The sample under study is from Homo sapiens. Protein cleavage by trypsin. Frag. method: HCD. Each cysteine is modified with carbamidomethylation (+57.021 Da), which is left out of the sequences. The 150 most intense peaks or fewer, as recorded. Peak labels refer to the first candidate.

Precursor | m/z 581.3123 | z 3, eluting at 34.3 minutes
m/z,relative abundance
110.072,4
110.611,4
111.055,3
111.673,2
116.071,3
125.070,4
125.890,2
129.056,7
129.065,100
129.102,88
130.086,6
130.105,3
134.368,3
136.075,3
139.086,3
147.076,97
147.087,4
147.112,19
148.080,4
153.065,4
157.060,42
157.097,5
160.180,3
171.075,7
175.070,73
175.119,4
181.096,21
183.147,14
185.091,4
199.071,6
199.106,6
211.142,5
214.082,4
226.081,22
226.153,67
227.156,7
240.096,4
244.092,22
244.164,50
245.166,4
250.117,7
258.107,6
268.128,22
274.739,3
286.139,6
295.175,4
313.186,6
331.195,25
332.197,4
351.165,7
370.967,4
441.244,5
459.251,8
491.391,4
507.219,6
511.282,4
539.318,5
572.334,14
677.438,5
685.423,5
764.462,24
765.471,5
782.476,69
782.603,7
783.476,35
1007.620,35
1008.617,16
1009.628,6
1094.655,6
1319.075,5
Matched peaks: 129.102 [y(1)-H2O], 130.086 [y(1)-NH3], 130.105 [y(1)-H2O iso1], 147.076 [a(2)], 147.112 [y(1)], 148.080 [a(2) iso1], 157.060 [b(2)-H2O], 157.097 [y(3)-H2O++], 175.070 [b(2)], 181.096 [internal TP-H2O], 183.147 [internal PL-CO], 185.091 [internal SP], 199.106 [internal TP], 211.142 [internal PL], 226.153 [y(2)-H2O], 227.156 [y(2)-H2O iso1], 244.092 [b(3)-H2O], 244.164 [y(2)], 245.166 [y(2) iso1], 268.128 [internal STP-H2O], 286.139 [internal STP], 313.186 [y(3)-H2O], 331.195 [y(3)], 332.197 [y(3) iso1], 441.244 [y(4)-H2O], 459.251 [y(4)], 511.282 [internal PTSPK], 539.318 [y(10)-NH3++], 572.334 [y(5)], 685.423 [y(6)], 764.462 [y(7)-H2O], 765.471 [y(7)-H2O iso1], 782.476 [y(7)], 783.476 [y(7) iso1], 1007.620 [y(9)], 1008.617 [y(9) iso1], 1009.628 [y(9) iso2], 1094.655 [y(10)]
Top hit: SSSSTPTSPKPLLQSPK (99%)
Precursor mass error: -6.1 ppm | Explained intensity: 77% | Cleavages seen: 10 of 16 | Source protein: F-actin-uncapping protein LRRC16A (CARMIL1, Q5VZK9) | Taxon: Homo sapiens | Observed mass: 1740.915 Da